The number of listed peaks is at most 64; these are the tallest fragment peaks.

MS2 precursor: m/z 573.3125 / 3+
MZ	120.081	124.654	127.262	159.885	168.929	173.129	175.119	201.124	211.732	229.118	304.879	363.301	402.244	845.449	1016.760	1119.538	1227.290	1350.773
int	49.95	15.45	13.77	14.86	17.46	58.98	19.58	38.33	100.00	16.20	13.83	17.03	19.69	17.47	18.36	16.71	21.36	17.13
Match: SLGQNFLIDTNILNR (0.90)
PTMs: none
Calculated mass: 1716.9159 Da
Explained intensity: 45%
Cleavages seen: 4 of 14
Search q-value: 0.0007
From protein: Ribosomal RNA small subunit methyltransferase A (rsmA, P37468)
Organism: Bacillus subtilis
Residues whose order the peaks leave open: S1-L2, G3-I8, D9-I12, L13-N14
Assignments: a2 (173.129), F immonium (120.081), b2 (201.124), y3 (402.244), y1 (175.119), y7 (845.449), internal ID (229.118)

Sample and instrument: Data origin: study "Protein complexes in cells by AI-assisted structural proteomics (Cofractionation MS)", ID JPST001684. Sampled organism(s): Bacillus subtilis subsp. subtilis str. 168. Experimental condition: strain: 168. Digestion of the proteins employed trypsin. The measurements were made on Q Exactive.